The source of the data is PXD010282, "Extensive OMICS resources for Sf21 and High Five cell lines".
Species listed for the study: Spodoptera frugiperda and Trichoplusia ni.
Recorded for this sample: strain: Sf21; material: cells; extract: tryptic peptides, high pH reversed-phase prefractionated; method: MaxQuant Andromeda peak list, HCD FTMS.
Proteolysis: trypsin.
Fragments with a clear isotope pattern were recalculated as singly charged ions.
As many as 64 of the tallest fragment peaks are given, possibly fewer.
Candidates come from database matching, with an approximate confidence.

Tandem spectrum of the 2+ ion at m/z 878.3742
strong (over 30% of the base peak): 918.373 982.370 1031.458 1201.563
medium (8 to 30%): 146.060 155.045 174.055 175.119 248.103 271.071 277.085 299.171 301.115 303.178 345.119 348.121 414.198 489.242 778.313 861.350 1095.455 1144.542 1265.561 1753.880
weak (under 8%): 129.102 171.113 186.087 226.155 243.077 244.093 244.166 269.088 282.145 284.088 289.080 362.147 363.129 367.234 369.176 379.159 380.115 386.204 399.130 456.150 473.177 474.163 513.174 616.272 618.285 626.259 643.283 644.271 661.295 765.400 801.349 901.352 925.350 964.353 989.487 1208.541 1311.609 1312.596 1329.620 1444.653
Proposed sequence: GW[Trp->Kynurenin]DQGLIGM[Oxidation]C[Carbamidomethyl]EGEQR - 90%
PTMs: oxidation to kynurenine on W2, oxidation on M9 and carbamidomethylation on C10
Mass error: -0.8 ppm
Matched intensity: 69%
Cleavages seen: 12 of 14
Stretches of unproven order: G1-W2, G12-E13
Assigned peaks: 175.12 is y1, 248.10 is b2, 299.17 is int(QGL), 301.12 is int(DQG), 303.18 is y2, 345.12 is b3-H2O, 363.13 is b3, 414.20 is int(DQGL), 473.18 is b4-H2O, 474.16 is b4-NH3, 489.24 is y4, 618.29 is y5, 643.28 is b6-H2O, 644.27 is b6-NH3, 661.30 is b6, 778.31 is y6, 861.35 is y7-CH4SO, 918.37 is y8-CH4SO, 925.35 is y7, 964.35 is y8-H2O, 982.37 is y8, 1031.46 is y9-CH4SO, 1095.46 is y9, 1144.54 is y10-CH4SO, 1201.56 is y11-CH4SO, 1208.54 is y10, 1265.56 is y11, 1329.62 is y12-CH4SO, 1444.65 is y13-CH4SO